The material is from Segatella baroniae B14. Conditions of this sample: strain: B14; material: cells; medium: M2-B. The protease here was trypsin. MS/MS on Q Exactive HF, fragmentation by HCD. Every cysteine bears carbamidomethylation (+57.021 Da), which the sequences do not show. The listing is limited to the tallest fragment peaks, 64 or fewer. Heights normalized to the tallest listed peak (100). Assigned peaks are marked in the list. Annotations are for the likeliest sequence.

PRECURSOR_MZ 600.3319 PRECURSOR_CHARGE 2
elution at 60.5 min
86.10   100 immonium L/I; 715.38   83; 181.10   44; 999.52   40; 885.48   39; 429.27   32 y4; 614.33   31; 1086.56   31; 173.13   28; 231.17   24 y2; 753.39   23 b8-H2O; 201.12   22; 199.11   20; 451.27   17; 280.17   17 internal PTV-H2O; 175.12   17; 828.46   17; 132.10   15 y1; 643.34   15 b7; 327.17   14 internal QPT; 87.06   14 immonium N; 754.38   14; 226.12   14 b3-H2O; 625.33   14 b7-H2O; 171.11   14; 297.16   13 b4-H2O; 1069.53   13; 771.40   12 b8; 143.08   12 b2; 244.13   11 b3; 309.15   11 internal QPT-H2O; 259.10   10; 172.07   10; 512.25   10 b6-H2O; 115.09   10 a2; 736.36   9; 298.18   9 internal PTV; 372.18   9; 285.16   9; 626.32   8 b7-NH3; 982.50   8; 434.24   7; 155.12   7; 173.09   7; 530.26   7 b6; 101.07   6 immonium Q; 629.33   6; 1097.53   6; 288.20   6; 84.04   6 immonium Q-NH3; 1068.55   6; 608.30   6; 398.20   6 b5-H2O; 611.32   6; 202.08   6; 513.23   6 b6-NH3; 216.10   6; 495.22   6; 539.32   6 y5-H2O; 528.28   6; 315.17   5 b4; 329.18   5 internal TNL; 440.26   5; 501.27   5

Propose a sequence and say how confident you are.
1. AATATNLQPTVL [99%]

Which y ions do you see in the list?
y1, y2 and y4.

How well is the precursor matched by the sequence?
That is an error of -5.4 ppm, since the calculated m/z is 600.3352.